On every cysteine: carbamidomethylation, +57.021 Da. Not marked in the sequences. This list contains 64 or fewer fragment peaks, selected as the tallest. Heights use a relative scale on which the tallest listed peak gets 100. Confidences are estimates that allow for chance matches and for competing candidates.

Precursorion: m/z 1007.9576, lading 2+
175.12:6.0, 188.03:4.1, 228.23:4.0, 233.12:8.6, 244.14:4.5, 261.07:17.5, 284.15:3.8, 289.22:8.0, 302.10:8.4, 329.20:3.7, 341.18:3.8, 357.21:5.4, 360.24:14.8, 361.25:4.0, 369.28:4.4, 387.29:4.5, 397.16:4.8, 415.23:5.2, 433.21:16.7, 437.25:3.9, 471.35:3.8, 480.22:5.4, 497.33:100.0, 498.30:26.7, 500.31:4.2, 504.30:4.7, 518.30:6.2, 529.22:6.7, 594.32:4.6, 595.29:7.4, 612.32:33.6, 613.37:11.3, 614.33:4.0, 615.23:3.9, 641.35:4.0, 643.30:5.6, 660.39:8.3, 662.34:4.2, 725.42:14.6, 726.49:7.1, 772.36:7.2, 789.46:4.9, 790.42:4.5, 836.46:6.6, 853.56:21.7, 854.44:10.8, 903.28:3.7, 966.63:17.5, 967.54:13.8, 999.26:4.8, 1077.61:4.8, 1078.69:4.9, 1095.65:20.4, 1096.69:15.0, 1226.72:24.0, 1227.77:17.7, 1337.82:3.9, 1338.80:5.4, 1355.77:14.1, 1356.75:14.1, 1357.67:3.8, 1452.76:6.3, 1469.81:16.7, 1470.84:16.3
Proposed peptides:
  MEGDLNEMEIQLS[Formyl]HANR [0.90]
PTMs: formylation on S13
Mass error: +6.1 ppm
Bonds covered: 14 of 16
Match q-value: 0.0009
Observed mass: 2013.901 Da
Peaks accounted for:
- y1+ +R, 175.12
- y2+ +N, 289.22
- y3+ +A, 360.24
- y4+ +H, 497.33
- y5+ +S[Formyl], 612.32
- y6+ +L, 725.42
- y7+ +Q, 853.56
- y8+ +I, 966.63
- y9+ +E, 1095.65
- y10+ +M, 1226.72
- y11+ +E, 1355.77
- y12+ +N, 1469.81
- b2+ +ME, 261.07
- b4+ +GD, 433.21
- b6+ +LN, 660.39
- b7+ +E, 789.46
- y4-NH3+, 480.22
- y5-H2O+, 594.32
- y5-NH3+, 595.29
- y7-NH3+, 836.46
- y9-H2O+, 1077.61
- y9-NH3+, 1078.69
- y11-H2O+, 1337.82
- y12-NH3+, 1452.76
- b2-NH3+, 244.14
- b4-H2O+, 415.23
- b6-NH3+, 643.30
- b7-NH3+, 772.36
- a2+, 233.12
- a5+, 518.30
- y3+ isotope, 361.25
- y4+ isotope, 498.30
- y5+ isotope, 613.37
- y6+ isotope, 726.49
- y7+ isotope, 854.44
- y8+ isotope, 967.54
- y9+ isotope, 1096.69
- y10+ isotope, 1227.77
- y11+ isotope, 1356.75
- y12+ isotope, 1470.84

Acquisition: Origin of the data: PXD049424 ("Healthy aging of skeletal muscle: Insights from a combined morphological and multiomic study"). The sample comes from Homo sapiens. Proteolysis was carried out with trypsin. Fragmentation was carried out by HCD, with Orbitrap Fusion Lumos as the instrument. Fragment m/z values are accurate only to about 0.5.